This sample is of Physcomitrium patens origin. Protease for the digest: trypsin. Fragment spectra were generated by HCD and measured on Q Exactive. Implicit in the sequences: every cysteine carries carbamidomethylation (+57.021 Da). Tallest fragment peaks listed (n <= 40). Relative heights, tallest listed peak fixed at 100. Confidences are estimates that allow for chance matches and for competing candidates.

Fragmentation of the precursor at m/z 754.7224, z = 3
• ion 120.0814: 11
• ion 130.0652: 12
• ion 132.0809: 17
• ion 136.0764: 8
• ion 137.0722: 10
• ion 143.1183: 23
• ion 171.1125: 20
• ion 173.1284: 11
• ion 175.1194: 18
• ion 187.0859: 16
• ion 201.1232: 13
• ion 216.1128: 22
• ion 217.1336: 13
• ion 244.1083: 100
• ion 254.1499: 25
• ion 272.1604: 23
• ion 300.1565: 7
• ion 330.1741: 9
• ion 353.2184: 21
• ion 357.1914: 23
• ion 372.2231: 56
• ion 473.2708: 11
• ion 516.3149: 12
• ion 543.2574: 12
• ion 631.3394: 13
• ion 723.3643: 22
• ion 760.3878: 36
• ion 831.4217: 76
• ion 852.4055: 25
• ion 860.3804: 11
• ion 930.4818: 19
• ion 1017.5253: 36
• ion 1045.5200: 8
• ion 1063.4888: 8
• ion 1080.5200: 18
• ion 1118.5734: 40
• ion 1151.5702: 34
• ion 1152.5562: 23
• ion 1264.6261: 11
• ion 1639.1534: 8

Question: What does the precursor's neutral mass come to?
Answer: 2261.145 Da; that is (m/z − 1.00728) times 3.

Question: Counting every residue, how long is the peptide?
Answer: Peptide length = 22 residues.

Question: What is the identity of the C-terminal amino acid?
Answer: Arginine, i.e. R.

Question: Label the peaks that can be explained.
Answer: y_1 +R 175.1194, y_4 +EVL 516.3149, y_5 +D 631.3394, y_6 +E 760.3878, y_7 +A 831.4217, y_8 +V 930.4818, y_9 +S 1017.5253, y_10 +T 1118.5734, b_2 +GL 171.1125, b_3 +T 272.1604, b_11 1045.5200, b_3-H2O 254.1499, b_4-H2O 353.2184, a_2 143.1183, internal-TV-CO 173.1284, internal-TV 201.1232, internal-VAE 300.1565

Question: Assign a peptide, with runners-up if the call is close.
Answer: GLTVSEVTGSNVTSVAEDEVLR
Posterior probability: 99%
Next best: none
Apparently also in the isolation window: GWIADIESYTPGAK (2+), giving b_2 244.1083, b_3 357.1914, y_4 372.2231, y_5 473.2708, b_5 543.2574, y_7 723.3643, y_8 852.4055, y_10 1080.5200